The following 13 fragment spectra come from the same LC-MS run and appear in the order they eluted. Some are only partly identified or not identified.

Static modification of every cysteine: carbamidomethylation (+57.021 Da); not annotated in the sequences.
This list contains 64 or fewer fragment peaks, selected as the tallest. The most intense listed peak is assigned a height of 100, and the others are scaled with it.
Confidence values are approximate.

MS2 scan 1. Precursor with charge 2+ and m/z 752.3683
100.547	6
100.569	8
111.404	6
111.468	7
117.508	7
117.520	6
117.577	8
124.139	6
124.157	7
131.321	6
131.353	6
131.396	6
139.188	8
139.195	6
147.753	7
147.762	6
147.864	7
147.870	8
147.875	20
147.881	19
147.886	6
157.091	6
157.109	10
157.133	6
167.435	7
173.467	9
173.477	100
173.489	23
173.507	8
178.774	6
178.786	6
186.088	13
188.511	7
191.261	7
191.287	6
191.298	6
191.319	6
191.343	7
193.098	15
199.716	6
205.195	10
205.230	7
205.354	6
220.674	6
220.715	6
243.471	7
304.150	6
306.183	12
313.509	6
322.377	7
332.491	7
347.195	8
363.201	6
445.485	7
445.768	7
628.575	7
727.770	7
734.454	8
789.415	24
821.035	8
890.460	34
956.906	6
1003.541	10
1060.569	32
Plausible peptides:
1) ANEEGLTSQQVAEK (prob. 0.90)
Share of listed intensity explained: 18% | Organism: Nitratidesulfovibrio vulgaris | Observed mass: 1502.722 Da
Peak annotations: 347.195 y3 +AEK, 789.415 y7, 890.460 y8 +T, 1003.541 y9 +L, 1060.569 y10 +G, 186.088 b2 +AN

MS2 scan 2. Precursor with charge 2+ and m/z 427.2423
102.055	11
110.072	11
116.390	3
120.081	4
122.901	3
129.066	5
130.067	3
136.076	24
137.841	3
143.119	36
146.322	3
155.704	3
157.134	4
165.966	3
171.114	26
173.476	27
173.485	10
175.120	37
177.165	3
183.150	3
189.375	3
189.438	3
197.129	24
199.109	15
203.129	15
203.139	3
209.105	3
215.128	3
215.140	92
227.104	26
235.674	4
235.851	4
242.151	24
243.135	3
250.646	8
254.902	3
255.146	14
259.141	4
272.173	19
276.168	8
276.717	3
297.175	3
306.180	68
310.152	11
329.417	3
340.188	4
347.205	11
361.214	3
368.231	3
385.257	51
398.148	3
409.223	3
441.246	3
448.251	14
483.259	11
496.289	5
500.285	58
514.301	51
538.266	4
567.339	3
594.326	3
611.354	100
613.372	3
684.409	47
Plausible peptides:
1) EIPELPR (prob. 0.99)
Share of listed intensity explained: 52% | Organism: Nitratidesulfovibrio vulgaris | Observed mass: 852.470 Da
Peak annotations: 175.120 y1 +R, 272.173 y2 +P, 385.257 y3 +L, 514.301 y4 +E, 611.354 y5 +P, 306.180 y5++, 243.135 b2 +EI, 340.188 b3 +P, 255.146 y2-NH3, 368.231 y3-NH3, 496.289 y4-H2O, 594.326 y5-NH3, 297.175 y5-H2O++, 102.055 a1, 215.140 a2, 199.109 internal PE-CO, 227.104 internal PE
Likely interfering peptide: AVAIPLDR [z=2] - 171.114 b2, 242.151 b3, 500.285 y4, 613.372 y5, 684.409 y6

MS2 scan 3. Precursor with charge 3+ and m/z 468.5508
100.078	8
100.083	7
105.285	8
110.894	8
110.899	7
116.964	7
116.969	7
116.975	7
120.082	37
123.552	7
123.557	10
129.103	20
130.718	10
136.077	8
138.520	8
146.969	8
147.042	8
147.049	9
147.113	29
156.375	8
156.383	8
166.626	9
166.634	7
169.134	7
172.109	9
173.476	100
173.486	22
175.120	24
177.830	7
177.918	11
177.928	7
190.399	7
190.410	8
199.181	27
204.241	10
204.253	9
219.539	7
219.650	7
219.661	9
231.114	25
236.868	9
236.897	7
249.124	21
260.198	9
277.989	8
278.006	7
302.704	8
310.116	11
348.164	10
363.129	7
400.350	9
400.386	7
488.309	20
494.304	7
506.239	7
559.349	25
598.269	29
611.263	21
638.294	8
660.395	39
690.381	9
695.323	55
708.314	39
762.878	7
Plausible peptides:
1) GHDITNAPMYER (prob. 0.90)
Share of listed intensity explained: 17% | Organism: Nitratidesulfovibrio vulgaris | Observed mass: 1402.631 Da
Peak annotations: 175.120 y1 +R, 598.269 y4 +MYE, 695.323 y5 +P, 348.164 y5++, 310.116 b3 +GHD, 638.294 b6 +ITN, 506.239 b5-H2O, 136.077 immonium Y

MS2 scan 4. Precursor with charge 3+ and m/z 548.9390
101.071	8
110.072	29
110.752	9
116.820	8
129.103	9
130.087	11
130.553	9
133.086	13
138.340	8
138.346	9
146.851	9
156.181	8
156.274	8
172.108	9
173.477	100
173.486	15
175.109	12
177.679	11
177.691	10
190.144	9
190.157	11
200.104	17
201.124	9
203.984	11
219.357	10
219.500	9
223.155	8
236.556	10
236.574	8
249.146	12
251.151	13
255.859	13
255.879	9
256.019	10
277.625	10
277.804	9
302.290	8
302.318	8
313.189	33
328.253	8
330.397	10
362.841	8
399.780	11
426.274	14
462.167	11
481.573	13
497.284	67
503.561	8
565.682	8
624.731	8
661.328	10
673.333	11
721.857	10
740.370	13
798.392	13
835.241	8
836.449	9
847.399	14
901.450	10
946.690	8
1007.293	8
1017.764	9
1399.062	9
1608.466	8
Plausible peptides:
1) TTPGTFEIHATDGAAR (prob. 0.90)
Share of listed intensity explained: 12% | Organism: Nitratidesulfovibrio vulgaris | Observed mass: 1643.795 Da
Peak annotations: 661.328 y7, 798.392 y8 +H, 673.333 y13++, 721.857 y14++ +P, 481.573 y14+++, 175.109 a2, 110.072 immonium H

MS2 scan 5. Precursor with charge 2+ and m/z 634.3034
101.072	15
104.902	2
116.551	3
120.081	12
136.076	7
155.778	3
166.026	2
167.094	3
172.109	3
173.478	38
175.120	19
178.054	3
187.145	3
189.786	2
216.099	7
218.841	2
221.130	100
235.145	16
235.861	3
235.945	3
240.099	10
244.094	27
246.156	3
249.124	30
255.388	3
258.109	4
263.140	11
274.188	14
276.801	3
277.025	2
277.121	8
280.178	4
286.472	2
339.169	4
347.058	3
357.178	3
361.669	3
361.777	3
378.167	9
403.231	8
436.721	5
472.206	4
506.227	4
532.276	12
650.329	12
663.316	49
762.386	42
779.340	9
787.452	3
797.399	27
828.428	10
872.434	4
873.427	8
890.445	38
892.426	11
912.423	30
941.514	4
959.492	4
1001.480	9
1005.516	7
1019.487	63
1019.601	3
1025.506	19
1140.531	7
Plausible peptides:
1) TFEQVMEEVR (prob. 0.99)
Share of listed intensity explained: 59% | Organism: Nitratidesulfovibrio vulgaris | Observed mass: 1266.592 Da
Peak annotations: 175.120 y1 +R, 274.188 y2 +V, 403.231 y3 +E, 532.276 y4 +E, 663.316 y5 +M, 762.386 y6 +V, 890.445 y7 +Q, 1019.487 y8 +E, 249.124 b2 +TF, 378.167 b3 +E, 506.227 b4 +Q, 872.434 y7-H2O, 436.721 y7-H2O++, 1001.480 y8-H2O, 221.130 a2, 240.099 internal EQ-H2O, 258.109 internal EQ, 277.121 internal FE, 339.169 internal EQV-H2O, 357.178 internal EQV, 101.072 immonium Q, 120.081 immonium F

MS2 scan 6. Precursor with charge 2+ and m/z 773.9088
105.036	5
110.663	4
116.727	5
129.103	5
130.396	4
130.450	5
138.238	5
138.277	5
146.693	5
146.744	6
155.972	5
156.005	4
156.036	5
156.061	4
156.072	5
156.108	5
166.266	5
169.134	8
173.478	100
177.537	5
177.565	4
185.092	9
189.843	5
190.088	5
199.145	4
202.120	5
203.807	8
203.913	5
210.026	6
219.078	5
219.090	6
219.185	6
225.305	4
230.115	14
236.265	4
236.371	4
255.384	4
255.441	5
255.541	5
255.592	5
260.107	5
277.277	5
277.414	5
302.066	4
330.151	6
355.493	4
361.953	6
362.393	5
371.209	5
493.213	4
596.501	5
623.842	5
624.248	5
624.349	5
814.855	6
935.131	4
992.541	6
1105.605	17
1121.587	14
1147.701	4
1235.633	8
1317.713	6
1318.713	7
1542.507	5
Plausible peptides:
1) QTPVELDFVQVSKG (prob. 0.60)
Observed mass: 1545.803 Da
Peak annotations: 992.541 y9, 1121.587 y10 +E, 1317.713 y12 +PV, 230.115 b2 +QT, 202.120 a2, 1318.713 y12 isotope

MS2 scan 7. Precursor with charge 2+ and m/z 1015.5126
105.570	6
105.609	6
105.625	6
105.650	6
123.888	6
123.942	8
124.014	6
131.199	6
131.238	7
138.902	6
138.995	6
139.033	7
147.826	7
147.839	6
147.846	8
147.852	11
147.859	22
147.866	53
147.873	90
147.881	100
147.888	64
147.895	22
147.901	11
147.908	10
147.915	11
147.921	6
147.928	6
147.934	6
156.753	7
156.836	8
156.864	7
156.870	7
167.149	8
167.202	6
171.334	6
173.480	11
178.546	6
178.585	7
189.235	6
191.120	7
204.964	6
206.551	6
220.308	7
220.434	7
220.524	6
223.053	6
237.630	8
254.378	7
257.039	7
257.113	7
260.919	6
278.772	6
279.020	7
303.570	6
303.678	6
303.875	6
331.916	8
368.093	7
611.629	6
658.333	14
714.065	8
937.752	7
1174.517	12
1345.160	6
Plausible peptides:
1) LTSIVLTQSGQEDPWAER (prob. 0.60)
Observed mass: 2029.011 Da
Peak annotations: 658.333 y5, 1174.517 y10

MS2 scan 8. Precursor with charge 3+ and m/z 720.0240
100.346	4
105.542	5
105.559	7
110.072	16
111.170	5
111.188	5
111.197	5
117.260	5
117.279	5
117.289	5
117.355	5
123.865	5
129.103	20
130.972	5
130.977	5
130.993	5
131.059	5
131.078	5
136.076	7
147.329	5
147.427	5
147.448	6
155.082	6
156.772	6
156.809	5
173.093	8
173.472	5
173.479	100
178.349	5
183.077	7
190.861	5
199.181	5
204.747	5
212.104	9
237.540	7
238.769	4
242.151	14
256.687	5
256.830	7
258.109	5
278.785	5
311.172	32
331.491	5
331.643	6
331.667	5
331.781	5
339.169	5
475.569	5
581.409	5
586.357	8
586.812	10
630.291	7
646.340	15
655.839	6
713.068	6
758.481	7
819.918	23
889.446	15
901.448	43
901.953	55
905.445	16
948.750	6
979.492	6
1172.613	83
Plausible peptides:
1) EAGVYSEIHPCIVTAEQVR (prob. 0.90)
Share of listed intensity explained: 39% | Organism: Nitratidesulfovibrio vulgaris | Observed mass: 2157.050 Da
Peak annotations: 1172.613 y10, 586.812 y10++, 819.918 y14++, 901.448 y15++ +Y, 979.492 y17++ +GV, 258.109 b3 +EAG, 646.340 y11-H2O++, 183.077 b2-H2O, 339.169 b4-H2O, 173.093 a2, 110.072 immonium H, 136.076 immonium Y, 901.953 y15++ isotope

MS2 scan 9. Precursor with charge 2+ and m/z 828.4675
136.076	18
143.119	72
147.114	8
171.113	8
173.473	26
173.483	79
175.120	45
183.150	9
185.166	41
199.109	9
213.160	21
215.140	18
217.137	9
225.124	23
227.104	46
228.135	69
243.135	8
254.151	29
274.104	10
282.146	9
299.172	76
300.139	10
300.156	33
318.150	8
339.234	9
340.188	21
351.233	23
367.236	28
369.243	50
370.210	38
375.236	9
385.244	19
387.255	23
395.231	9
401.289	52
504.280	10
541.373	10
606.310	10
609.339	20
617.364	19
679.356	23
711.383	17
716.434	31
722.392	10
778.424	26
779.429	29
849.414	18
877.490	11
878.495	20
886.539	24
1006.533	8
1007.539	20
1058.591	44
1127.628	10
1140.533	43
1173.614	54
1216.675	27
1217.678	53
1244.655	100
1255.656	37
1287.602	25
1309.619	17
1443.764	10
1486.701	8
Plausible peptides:
1) VIGEITEERLDILR (prob. 0.60)
Observed mass: 1654.920 Da
Peak annotations: 175.120 y1 +R, 401.289 y3 +IL, 722.392 y12++, 213.160 b2 +VI, 1255.656 b11, 185.166 a2
Likely interfering peptide: VLPEPLEVVATGGFAR [z=2] - 679.356 y7, 778.424 y8, 877.490 y9, 1006.533 y10, 1216.675 y12

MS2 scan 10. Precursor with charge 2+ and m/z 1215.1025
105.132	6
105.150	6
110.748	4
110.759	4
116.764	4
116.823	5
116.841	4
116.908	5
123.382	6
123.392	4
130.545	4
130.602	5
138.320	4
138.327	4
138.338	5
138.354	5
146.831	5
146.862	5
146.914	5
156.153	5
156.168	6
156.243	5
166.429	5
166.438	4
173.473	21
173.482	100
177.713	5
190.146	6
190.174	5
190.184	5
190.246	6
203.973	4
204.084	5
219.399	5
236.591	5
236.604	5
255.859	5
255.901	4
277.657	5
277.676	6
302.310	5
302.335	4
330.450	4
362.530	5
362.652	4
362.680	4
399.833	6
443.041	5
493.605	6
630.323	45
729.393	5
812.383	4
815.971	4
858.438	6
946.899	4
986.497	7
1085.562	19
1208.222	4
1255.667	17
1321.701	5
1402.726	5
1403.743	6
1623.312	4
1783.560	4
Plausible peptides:
1) FYQASTSELFGLVQEVPQTER (prob. 0.90)
Share of listed intensity explained: 21% | Organism: Nitratidesulfovibrio vulgaris | Observed mass: 2428.190 Da
Peak annotations: 630.323 y5, 729.393 y6 +V, 858.438 y7 +E, 986.497 y8 +Q, 1085.562 y9 +V, 1255.667 y11 +GL, 1402.726 y12 +F

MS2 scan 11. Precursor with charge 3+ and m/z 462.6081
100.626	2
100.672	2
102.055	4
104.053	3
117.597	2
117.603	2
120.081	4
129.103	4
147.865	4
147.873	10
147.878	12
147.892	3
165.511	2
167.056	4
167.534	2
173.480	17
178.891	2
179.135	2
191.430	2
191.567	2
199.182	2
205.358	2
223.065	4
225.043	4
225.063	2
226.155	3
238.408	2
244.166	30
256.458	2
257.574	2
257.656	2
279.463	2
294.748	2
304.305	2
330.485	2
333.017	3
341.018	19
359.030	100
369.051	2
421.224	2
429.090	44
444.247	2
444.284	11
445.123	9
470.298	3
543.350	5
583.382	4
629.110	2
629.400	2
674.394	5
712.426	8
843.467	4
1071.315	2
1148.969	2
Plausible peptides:
1) KLVELEMVSLPK (prob. 0.99)
Share of listed intensity explained: 23% | Organism: Nitratidesulfovibrio vulgaris | Observed mass: 1384.802 Da
Peak annotations: 244.166 y2 +PK, 444.284 y4 +SL, 543.350 y5 +V, 674.394 y6 +M, 470.298 b4, 583.382 b5 +L, 712.426 b6 +E, 843.467 b7 +M, 129.103 y1-H2O, 226.155 y2-H2O, 102.055 immonium E, 104.053 immonium M

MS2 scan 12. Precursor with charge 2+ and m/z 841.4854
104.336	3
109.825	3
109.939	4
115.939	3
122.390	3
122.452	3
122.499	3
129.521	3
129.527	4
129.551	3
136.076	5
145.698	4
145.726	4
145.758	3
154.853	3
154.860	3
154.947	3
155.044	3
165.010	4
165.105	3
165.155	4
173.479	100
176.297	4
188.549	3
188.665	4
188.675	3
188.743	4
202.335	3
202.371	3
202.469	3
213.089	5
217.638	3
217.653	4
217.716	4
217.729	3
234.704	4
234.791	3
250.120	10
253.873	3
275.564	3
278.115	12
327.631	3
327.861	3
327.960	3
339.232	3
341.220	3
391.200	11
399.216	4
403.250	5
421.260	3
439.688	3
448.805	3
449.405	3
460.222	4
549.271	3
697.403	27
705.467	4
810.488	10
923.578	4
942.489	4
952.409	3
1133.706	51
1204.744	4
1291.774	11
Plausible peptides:
1) NYLSAPLLLPPLGSAR (prob. 0.90)
Share of listed intensity explained: 35% | Organism: Nitratidesulfovibrio vulgaris | Observed mass: 1680.956 Da
Peak annotations: 697.403 y7, 810.488 y8 +L, 923.578 y9 +L, 1133.706 y11 +PL, 1204.744 y12 +A, 1291.774 y13 +S, 278.115 b2 +NY, 391.200 b3 +L, 549.271 b5 +SA, 460.222 b4-H2O, 250.120 a2, 136.076 immonium Y

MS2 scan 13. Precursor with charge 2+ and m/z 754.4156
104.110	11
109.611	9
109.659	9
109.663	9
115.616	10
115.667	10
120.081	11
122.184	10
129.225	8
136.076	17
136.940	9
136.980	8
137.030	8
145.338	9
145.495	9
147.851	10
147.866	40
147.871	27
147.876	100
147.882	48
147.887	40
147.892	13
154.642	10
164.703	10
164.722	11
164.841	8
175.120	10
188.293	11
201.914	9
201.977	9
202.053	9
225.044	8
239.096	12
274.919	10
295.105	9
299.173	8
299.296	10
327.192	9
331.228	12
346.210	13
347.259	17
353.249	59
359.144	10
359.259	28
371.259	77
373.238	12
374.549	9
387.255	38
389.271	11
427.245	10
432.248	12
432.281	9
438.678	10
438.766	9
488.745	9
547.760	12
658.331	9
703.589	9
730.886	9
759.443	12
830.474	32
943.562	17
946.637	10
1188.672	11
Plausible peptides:
1) AGALDHLATLLEQR (prob. 0.90)
Share of listed intensity explained: 7% | Organism: Nitratidesulfovibrio vulgaris | Observed mass: 1506.817 Da
Peak annotations: 175.120 y1 +R, 759.443 y6, 830.474 y7 +A, 943.562 y8 +L

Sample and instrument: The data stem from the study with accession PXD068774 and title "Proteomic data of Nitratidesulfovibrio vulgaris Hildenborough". Sample origin: Nitratidesulfovibrio vulgaris str. Hildenborough. Cell pellets freeze-thaw lysed, deoxycholate, DTT/IAA, in-solution trypsin digestion, BSA spike, C18 ziptip desalting; nanoLC C18 120-min gradient, Orbitrap Fusion positive mode, CID MS2 in ion trap, label-free. Recorded for this sample: strain: Hildenborough DSM 644; material: whole cell pellet; treatment: no sulfamethoxazole; dose: 0 µM; medium: hydrogen, acetate, sulfate; time: day 31, late stationary phase; extract: tryptic digest of crude extract. Protein cleavage by trypsin. Acquisition: HCD on Orbitrap Fusion.